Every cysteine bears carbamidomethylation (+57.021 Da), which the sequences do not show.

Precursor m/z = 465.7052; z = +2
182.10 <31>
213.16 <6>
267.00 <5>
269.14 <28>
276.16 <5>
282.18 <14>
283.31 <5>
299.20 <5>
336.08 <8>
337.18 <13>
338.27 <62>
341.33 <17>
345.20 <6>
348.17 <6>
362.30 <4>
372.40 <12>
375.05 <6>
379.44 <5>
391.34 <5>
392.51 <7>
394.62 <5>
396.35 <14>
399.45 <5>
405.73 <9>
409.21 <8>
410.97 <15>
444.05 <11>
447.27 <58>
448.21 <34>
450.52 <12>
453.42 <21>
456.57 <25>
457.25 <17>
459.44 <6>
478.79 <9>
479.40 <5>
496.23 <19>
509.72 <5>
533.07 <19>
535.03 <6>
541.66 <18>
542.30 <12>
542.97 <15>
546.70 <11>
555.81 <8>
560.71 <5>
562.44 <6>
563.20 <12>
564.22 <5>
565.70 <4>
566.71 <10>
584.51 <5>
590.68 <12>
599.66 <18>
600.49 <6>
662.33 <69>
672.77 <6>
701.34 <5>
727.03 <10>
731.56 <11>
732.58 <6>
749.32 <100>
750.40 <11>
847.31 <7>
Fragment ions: 276.16: y2 +TR, 447.27: y5 +GGG, 662.33: y7 +SK, 749.32: y8 +S, 269.14: b2 +T[+79.9663]S, 338.27: b3-H2O, 456.57: precursor-H2O^2+, 750.40: y8 13C
Matches: {"T[+79.9663]SSKGGGTR": "50%", "TS[+79.9663]SKGGGTR": "40%"}
Neutral mass: 929.396 Da

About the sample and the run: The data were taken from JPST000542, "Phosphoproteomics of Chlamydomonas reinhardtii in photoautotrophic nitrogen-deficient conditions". Phosphopeptide-enriched digests of Chlamydomonas cells analysed by LC-MS/MS on an LTQ Orbitrap. The digest was prepared with trypsin. MS/MS acquired on LTQ Orbitrap. Fragments were measured at unit resolution, so match them within 0.5 m/z.